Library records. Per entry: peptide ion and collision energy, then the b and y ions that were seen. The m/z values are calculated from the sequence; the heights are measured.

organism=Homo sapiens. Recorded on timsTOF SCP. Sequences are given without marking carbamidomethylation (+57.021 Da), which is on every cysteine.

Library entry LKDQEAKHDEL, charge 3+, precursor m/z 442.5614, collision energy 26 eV
243.140 53 b4++, 513.230 66 y4, 533.270 100 b9++,
542.749 76 y9++, 597.791 47 b10++, 606.796 61 y10++,
641.325 42 y5, 712.362 33 y6, 813.446 44 b7,
841.405 64 y7, 1084.491 23 y9

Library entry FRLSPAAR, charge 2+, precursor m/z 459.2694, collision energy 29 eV
414.246 41 y4, 501.278 100 y5, 504.293 88 b4,
614.362 83 y6, 672.383 19 b6, 743.420 66 b7

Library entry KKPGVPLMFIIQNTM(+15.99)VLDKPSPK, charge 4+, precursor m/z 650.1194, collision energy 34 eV
428.250 100 y4, 499.796 26 b9++, 556.345 78 y5,
671.372 54 y6, 720.477 46 b7, 800.442 49 y14++

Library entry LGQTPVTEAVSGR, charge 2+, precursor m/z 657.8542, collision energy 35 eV
299.171 21 b3, 319.172 23 y3, 400.219 77 b4,
418.241 42 y4, 489.278 33 y5, 596.340 20 b6,
618.321 37 y6, 719.368 26 y7, 826.430 4 b8,
915.489 100 y9, 1016.537 21 y10

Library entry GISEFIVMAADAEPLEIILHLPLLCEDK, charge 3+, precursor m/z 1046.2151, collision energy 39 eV
258.145 70 b3, 387.187 40 b4, 534.256 85 b5,
551.213 38 y4, 619.334 85 y10++, 647.340 65 b6,
664.297 56 y5, 746.408 76 b7, 874.434 32 y7,
877.449 47 b8, 948.486 79 b9, 966.529 52 y16++,
1002.048 46 y17++, 1019.523 32 b10, 1059.561 55 y18++,
1095.080 77 y19++, 1130.598 100 y20++, 1196.119 7 y21++,
1334.630 21 b13, 1375.729 41 y24++